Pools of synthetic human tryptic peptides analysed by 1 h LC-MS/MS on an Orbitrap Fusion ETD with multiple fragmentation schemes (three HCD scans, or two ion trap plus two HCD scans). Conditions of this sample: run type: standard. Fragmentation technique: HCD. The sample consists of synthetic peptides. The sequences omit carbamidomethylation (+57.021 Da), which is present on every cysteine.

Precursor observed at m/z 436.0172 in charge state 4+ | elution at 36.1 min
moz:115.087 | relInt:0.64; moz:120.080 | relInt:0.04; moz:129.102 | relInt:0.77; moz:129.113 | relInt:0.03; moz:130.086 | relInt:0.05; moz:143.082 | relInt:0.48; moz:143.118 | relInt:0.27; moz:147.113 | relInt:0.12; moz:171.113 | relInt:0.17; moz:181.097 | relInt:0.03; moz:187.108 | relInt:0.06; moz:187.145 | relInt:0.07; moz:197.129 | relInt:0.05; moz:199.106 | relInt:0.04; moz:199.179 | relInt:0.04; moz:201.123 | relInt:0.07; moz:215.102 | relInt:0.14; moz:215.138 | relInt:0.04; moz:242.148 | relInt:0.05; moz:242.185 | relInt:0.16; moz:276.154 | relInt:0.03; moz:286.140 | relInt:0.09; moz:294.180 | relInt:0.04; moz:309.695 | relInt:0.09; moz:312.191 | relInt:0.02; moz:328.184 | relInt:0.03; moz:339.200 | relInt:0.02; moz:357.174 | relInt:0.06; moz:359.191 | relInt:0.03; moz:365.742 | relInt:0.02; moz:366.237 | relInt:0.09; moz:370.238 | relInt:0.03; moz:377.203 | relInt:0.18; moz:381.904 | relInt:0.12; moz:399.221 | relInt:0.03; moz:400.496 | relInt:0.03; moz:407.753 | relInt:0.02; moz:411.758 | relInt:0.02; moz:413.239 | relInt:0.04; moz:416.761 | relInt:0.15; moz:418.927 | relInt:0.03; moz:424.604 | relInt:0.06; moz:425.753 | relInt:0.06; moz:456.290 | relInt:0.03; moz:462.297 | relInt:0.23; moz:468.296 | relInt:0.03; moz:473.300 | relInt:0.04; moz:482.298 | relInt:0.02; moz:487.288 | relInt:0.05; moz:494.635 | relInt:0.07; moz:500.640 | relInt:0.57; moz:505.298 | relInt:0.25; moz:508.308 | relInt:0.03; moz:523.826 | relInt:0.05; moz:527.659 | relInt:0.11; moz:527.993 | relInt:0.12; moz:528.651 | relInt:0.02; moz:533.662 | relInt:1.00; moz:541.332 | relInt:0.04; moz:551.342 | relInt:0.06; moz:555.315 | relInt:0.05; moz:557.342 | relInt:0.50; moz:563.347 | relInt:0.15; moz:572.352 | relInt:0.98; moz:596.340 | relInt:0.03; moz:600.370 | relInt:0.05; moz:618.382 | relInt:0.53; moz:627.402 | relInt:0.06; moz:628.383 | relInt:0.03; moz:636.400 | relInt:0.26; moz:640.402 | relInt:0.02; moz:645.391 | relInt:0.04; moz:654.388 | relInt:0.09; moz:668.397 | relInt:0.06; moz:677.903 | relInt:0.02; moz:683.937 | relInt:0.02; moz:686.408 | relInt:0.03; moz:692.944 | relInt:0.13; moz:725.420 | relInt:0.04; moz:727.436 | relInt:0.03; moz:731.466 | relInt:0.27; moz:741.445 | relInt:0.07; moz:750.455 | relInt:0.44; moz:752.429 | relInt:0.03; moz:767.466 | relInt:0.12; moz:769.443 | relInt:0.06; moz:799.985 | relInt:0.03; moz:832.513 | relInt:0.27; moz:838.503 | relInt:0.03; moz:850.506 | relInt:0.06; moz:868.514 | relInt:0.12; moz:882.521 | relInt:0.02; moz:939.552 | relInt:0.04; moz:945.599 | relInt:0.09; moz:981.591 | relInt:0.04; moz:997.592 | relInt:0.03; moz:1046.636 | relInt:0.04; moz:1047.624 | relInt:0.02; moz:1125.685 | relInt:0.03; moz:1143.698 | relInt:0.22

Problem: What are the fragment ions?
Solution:
115.087 → a2
129.102 → y1-H2O
130.086 → y1-NH3
143.082 → b2
143.118 → int. AV-CO
147.113 → y1
171.113 → int. AV
181.097 → int. PT-H2O
187.108 → int. VD-CO
187.145 → int. TL-CO
197.129 → int. TL-H2O
199.106 → int. PT
215.102 → int. VD
215.138 → int. TL
242.148 → b3
242.185 → int. LK
276.154 → y2
286.140 → int. AVD
294.180 → int. PTL-H2O
309.695 → y5++
312.191 → int. PTL
328.184 → int. VDL
339.200 → b7-H2O++
357.174 → b4
359.191 → y3-H2O
366.237 → y6++
377.203 → y3
381.904 → y10+++
399.221 → int. AVDL
400.496 → y14++++
407.753 → y7-H2O++
413.239 → int. PTLT
416.761 → y7++
424.604 → y11+++
462.297 → y12+++
473.300 → y8++
487.288 → y4-H2O
500.640 → y13+++
505.298 → y4
523.826 → y9++
533.662 → y14+++
557.342 → y15+++
563.347 → y10-H2O++
572.352 → y10++
600.370 → y5-H2O
618.382 → y5
636.400 → y11++
683.937 → y12-H2O++
692.944 → y12++
731.466 → y6
741.445 → y13-H2O++
750.455 → y13++
799.985 → y14++
832.513 → y7
945.599 → y8
1046.636 → y9
1125.685 → y10-H2O
1143.698 → y10

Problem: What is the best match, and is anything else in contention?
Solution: AAVDLKPTLTIIKTEK [confident]